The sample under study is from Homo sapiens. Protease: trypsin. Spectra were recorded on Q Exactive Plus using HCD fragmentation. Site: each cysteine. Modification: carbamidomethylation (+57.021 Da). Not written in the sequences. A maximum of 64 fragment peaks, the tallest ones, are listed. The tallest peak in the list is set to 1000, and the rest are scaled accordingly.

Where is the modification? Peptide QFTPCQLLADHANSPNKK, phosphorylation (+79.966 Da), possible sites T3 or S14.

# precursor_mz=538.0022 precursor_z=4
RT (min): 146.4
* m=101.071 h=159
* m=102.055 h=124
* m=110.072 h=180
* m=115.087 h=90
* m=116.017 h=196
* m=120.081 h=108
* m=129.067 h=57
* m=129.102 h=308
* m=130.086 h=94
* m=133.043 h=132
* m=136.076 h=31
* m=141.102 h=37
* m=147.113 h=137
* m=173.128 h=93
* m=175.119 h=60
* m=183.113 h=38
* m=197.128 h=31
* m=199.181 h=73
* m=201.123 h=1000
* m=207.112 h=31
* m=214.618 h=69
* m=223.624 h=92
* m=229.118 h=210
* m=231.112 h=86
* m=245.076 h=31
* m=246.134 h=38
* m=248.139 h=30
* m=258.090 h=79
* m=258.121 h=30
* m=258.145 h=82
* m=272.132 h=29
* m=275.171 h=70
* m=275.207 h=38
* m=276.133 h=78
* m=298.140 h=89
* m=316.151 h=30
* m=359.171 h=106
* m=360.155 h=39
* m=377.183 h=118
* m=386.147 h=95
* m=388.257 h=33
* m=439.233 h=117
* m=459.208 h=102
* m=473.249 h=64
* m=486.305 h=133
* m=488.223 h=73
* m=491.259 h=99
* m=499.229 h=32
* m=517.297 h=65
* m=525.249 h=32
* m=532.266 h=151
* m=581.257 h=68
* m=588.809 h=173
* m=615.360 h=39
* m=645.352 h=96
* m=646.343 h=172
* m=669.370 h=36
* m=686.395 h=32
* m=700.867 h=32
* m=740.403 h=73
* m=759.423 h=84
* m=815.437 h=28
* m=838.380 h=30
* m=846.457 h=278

Site: S14. Peptide: QFTPCQLLADHANS(ph)PNKK. A modification at S14 accounts for b3 at 377.183, y8²⁺ at 488.223 and y10²⁺ at 581.257, whereas one at T3 does not.

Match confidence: 0.99
Peak assignments:
a1 101.07
immonium H 110.07
immonium F 120.08
y1-H2O 129.10
y1-NH3 130.09
immonium C(cam) 133.04
y1 147.11
a2 248.14
b2-H2O 258.12
y2 275.21
b2 276.13
b3-H2O 359.17
b3-NH3 360.16
b3 377.18
internal PCQ 386.15
y8-H3PO4²⁺ 439.23
y4 486.31
y8²⁺ 488.22
internal PCQL 499.23
y10-H3PO4²⁺ 532.27
y10²⁺ 581.26
y11-H3PO4²⁺ 588.81
y12-H3PO4²⁺ 645.35
y6-H3PO4 669.37
y7-H3PO4 740.40
y7 838.38
Looks chimeric with: DLSLEEIQK, charge 2, m/z 537.79; its peaks: b2 229.12, y2 275.17, b3 316.15, y3 388.26, y4 517.30, y5 646.34, y6 759.42, y7 846.46